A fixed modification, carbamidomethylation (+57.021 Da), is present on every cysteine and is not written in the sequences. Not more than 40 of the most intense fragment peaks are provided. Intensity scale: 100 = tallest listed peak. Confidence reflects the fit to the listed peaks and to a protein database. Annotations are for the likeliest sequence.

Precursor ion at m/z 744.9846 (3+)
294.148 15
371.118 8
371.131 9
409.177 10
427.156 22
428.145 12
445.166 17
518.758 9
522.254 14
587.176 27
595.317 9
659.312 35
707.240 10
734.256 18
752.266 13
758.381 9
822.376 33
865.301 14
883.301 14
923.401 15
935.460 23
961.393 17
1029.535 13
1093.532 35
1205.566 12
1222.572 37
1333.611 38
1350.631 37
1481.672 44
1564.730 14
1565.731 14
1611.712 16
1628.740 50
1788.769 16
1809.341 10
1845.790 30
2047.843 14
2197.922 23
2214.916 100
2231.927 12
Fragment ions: y2+ +M(+15.99)K (294.148), y3+ +D (409.177), y4+ +I (522.254), y5+ +H (659.312), y6+ +Y (822.376), y7+ +L (935.460), y8++ +T (518.758), y9+ +G (1093.532), y10+ +E (1222.572), y11+ +Q (1350.631), y12+ +M (1481.672), y13+ +F (1628.740), y14+ +C (1788.769), y15+ +G (1845.790), y15++ (923.401), y17+ +SD (2047.843), b5+ (445.166), b7+ +CF (752.266), b8+ +M (883.301), y5-CH4SO+ (595.317), y6-CH4SO+ (758.381), y9-CH4SO+ (1029.535), y11-NH3+ (1333.611), y13-CH4SO+ (1564.730), y13-NH3+ (1611.712), b4-NH3+ (371.118), b5-H2O+ (427.156), b5-NH3+ (428.145), b7-H2O+ (734.256), b8-H2O+ (865.301), b17-H2O++ (961.393), y13-CH4SO+ iso1 (1565.731)
Best hit: QGSDGCFMQEGTLYHIDM(+15.99)K, 99%
Mods: oxidation on M18
Matched intensity: 77%
Cleavages seen: 15 of 18

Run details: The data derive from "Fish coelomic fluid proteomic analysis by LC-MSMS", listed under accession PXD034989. Proteolysis was carried out with trypsin. The instrument in this experiment was timsTOF Pro.